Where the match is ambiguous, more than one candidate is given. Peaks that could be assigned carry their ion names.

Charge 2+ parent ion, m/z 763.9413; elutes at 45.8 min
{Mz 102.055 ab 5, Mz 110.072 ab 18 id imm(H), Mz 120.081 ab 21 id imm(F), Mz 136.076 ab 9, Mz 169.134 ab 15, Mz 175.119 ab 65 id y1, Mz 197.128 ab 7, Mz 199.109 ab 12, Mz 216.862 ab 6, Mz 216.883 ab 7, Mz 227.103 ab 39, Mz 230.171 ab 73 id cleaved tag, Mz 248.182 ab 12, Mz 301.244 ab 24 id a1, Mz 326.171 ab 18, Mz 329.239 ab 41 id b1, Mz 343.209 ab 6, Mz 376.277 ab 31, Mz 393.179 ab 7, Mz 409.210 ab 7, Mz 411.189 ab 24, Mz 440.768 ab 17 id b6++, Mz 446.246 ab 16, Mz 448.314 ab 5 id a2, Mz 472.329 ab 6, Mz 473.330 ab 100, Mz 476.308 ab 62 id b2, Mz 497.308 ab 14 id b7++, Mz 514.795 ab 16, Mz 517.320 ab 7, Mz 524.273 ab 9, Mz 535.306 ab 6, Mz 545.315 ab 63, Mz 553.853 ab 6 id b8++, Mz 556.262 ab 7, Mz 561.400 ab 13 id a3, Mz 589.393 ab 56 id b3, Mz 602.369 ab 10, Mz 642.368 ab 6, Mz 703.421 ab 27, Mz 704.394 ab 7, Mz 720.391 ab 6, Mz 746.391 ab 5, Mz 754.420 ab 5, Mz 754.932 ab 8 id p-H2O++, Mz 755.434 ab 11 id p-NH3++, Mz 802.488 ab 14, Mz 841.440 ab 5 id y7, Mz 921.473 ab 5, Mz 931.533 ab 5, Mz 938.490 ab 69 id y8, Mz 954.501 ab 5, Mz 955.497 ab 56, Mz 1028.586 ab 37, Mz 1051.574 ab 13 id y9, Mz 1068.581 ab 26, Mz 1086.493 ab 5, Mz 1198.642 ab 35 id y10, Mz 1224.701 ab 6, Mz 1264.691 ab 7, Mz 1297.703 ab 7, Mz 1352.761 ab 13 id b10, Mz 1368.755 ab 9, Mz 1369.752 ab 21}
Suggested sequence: (tmt)-VFIPHGLIMDR (confidence 99%)
Mods: a TMT 6/10/11-plex tag on the N-terminus
Chemical formula: C68[13C]4H116N17[15N]O16S
Protein match: Hypoxanthine-guanine phosphoribosyltransferase (Hprt1, P27605)
Location: 35-45
Order taken from the database: H5-G6, M9-D10
Another precursor seems to contribute: (tmt)-SEVPPTDIPVPEVTEPK(tmt), 3+, precursor 764.77. Ions: 376.28 -> y1, 446.25 -> b2, 473.33 -> y2, 545.32 -> b3, 602.37 -> y3, 642.37 -> b4, 703.42 -> y4, 802.49 -> y5, 931.53 -> y6, 955.50 -> b7, 1028.59 -> y7, 1068.58 -> b8, 1224.70 -> y9

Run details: Biological source: Rattus norvegicus. Recorded for this sample: material: adenohypophysis; multiplexed conditions: negative control and GnRH (gonadorelin) treated. The digesting enzyme was trypsin. Acquisition details: instrument Q Exactive HF, fragmentation HCD.